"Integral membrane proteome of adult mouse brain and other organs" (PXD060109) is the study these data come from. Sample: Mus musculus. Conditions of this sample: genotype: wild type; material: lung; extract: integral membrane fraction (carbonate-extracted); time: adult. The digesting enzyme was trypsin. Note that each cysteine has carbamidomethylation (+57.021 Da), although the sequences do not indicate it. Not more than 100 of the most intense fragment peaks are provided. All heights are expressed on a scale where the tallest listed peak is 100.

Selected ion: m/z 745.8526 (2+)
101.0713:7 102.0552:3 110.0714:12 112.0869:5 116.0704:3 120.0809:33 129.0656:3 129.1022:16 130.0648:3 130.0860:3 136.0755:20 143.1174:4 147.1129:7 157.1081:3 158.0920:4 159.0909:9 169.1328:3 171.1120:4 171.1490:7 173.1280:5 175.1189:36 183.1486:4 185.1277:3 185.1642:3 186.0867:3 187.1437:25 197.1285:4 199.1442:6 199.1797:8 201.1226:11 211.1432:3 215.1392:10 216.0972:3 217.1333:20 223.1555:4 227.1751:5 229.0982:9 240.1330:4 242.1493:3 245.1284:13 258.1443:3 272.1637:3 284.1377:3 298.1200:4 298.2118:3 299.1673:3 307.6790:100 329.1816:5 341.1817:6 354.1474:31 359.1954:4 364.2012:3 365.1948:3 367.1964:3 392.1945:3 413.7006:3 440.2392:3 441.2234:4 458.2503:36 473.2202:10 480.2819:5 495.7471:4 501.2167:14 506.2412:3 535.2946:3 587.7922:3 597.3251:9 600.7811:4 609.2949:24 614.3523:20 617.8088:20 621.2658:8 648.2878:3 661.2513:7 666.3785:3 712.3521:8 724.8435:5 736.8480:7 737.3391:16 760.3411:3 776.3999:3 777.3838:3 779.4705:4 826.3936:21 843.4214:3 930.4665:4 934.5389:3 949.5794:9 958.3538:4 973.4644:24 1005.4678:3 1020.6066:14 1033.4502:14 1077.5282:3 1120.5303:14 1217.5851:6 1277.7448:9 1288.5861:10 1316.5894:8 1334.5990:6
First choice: not identified